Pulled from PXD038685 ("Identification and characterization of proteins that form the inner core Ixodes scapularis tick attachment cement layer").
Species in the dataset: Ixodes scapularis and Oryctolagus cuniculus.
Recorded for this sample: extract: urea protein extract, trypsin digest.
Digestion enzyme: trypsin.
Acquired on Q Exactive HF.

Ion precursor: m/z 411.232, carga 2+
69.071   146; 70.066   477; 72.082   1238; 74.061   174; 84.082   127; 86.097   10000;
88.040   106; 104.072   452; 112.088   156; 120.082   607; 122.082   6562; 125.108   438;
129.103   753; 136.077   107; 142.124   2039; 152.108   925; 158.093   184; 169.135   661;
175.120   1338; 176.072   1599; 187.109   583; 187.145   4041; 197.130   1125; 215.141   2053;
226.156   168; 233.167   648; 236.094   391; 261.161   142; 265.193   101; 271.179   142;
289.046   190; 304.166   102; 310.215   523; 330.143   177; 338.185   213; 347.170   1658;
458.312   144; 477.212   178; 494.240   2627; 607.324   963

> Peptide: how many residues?
7 residues long.

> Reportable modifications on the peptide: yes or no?
None.

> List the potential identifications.
LTIFGDR (0.95)

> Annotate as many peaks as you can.
74.061  immonium T
86.097  immonium L/I
88.040  immonium D
112.088  immonium R-NH3
120.082  immonium F
158.093  y1-NH3+
175.120  y1+
187.145  a2+
197.130  b2-H2O+
215.141  b2+
233.167  internal-IF-CO
261.161  internal-IF
304.166  y5++
310.215  b3-H2O+
330.143  y3-NH3+
347.170  y3+
477.212  y4-NH3+
494.240  y4+
607.324  y5+